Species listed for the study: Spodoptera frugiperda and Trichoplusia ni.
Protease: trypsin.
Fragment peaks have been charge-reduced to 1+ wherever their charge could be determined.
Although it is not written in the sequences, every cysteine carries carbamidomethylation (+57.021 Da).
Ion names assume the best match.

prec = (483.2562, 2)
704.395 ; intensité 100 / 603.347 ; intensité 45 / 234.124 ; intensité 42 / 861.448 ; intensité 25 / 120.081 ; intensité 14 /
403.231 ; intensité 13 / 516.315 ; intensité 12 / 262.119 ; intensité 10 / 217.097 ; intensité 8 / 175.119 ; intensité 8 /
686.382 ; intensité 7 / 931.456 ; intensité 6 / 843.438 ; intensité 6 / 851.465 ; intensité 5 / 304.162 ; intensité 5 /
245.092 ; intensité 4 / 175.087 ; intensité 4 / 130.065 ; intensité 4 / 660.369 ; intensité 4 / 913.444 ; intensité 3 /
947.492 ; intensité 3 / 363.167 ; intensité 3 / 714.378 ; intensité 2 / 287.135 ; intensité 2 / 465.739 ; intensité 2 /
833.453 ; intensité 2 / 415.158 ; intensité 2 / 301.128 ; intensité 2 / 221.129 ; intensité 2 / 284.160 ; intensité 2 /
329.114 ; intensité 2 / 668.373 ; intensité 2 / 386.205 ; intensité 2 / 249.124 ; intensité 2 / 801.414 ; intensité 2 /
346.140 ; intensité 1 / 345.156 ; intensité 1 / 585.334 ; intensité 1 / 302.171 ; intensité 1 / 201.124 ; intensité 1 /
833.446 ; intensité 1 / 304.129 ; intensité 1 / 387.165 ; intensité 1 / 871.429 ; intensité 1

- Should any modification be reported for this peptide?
  No.

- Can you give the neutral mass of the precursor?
  Using (m/z − 1.00728) × 2, the mass is 964.498 Da.

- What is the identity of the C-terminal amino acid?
  The residue is arginine (R).

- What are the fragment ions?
  y1 175.119
y2 304.162
y3 403.231
y4 516.315
y5 603.347
y6 704.395
y7 851.465
b2 262.119
b3 363.167
y2-NH3 287.135
y3-NH3 386.205
y5-H2O 585.334
y6-H2O 686.382
y7-H2O 833.453
b2-NH3 245.092
b3-H2O 345.156
b3-NH3 346.140
a2 234.124
internal-SL 201.124
internal-FT-CO 221.129
internal-FT 249.124
internal-TSL-H2O 284.160
internal-TSL 302.171
immonium F 120.081

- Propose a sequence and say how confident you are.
  NFTSLVER 0.99

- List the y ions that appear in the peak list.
  y1, y2, y3, y4, y5, y6 and y7.

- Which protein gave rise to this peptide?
  Caspase Dronc isoform X1 (LOC118266887, M4NKN4, Spodoptera frugiperda), residues 12 to 19; the same sequence is also encoded elsewhere (other genes: 2).

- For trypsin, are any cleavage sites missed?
  No.